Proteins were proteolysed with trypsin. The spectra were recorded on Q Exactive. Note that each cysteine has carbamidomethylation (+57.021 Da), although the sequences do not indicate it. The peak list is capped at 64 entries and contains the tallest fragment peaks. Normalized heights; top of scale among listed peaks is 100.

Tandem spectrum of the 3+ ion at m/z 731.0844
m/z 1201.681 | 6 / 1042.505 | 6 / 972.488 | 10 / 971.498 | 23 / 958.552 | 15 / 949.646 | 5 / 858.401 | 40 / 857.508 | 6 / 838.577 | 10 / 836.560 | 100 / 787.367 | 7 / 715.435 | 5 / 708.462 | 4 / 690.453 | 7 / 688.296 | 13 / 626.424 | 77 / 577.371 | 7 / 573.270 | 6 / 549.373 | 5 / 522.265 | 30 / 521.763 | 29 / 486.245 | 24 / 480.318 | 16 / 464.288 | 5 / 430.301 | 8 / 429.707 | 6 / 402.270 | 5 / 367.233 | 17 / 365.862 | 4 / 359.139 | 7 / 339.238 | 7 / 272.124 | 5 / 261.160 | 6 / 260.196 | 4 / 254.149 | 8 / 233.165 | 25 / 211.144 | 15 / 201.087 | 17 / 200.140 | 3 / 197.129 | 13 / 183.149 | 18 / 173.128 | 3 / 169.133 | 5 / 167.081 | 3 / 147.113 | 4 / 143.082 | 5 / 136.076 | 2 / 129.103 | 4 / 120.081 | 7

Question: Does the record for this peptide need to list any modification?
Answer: None to report.

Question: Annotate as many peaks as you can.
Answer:
147.11  y1 +K
260.20  y2 +L
430.30  y4 +GL
626.42  y6 +PV
836.56  y8 +PL
949.65  y9 +L
197.13  b2 +VP
787.37  b7
858.40  b8 +A
971.50  b9 +L
1042.51  b10 +A
129.10  y1-H2O
169.13  a2
143.08  internal AA
183.15  internal LP-CO
201.09  internal AE
211.14  internal LP
254.15  internal PVG
272.12  internal AAE
359.14  internal PCT
367.23  internal LPVG
464.29  internal PLPVG
480.32  internal PVGLL
573.27  internal PCTTL
577.37  internal PLPVGL
688.30  internal PCTTLD
972.49  b9 isotope

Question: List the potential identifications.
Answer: VPCTTLDALAAELPLPVGLLK
Confidence: 0.99

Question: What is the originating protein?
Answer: FkbM family methyltransferase (noeI_1, A0A655IAX2), residues 218 to 238; the same sequence is also encoded elsewhere (other genes: 5).

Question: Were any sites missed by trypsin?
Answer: No, none.

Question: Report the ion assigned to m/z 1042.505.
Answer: The peak at m/z 1042.505 is assigned to b10, which represents the first 10 residues (VPCTTLDALA), charge 1+.

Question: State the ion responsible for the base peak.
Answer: For m/z 836.560, the assignment is y8: the last 8 residues (PLPVGLLK), charge 1+.